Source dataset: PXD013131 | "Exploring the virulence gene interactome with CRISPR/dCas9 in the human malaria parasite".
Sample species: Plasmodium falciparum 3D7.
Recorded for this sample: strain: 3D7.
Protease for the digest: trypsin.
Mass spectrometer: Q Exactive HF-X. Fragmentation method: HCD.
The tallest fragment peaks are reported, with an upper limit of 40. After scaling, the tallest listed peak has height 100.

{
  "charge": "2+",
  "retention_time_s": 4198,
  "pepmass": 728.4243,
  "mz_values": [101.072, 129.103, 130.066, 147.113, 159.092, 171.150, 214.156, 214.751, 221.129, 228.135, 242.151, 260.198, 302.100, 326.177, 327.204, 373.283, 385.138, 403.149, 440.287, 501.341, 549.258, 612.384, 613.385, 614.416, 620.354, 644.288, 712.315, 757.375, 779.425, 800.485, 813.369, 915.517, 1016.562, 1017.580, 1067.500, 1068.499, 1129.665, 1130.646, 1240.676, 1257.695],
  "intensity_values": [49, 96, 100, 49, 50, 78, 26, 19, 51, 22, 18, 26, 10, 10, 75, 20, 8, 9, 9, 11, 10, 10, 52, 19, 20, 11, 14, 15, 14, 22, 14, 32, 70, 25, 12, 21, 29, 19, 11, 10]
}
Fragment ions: 147.11 [y_1 +K], 260.20 [y_2 +I], 373.28 [y_3 +I], 501.34 [y_4 +Q], 614.42 [y_5 +L], 800.49 [y_7 +AD], 915.52 [y_8 +D], 1016.56 [y_9 +T], 1129.67 [y_10 +L], 1257.70 [y_11 +Q], 327.20 [b_3 +VVQ], 440.29 [b_4 +L], 129.10 [y_1-H2O], 1240.68 [y_11-NH3], 620.35 [y_11-H2O++], 171.15 [a_2], 214.16 [internal QL-CO], 228.14 [internal VQ], 242.15 [internal QL], 302.10 [internal DAD], 403.15 [internal TDAD], 101.07 [Imm-Q]
Rank 1: VVQLTDADLQIIK (prob. 99%)
Modifications: none; Formula: C65H114N16O21; Error: -0.3 ppm; Bond coverage: 10 of 12; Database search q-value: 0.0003; Protein: Ribosome biogenesis protein BOP1 homolog (PF3D7_1405800, Q8IM36); Protein positions: 232-244; Taxon: Plasmodium falciparum; Measured neutral mass: 1454.834 Da; Residues whose order the peaks leave open: A7-D8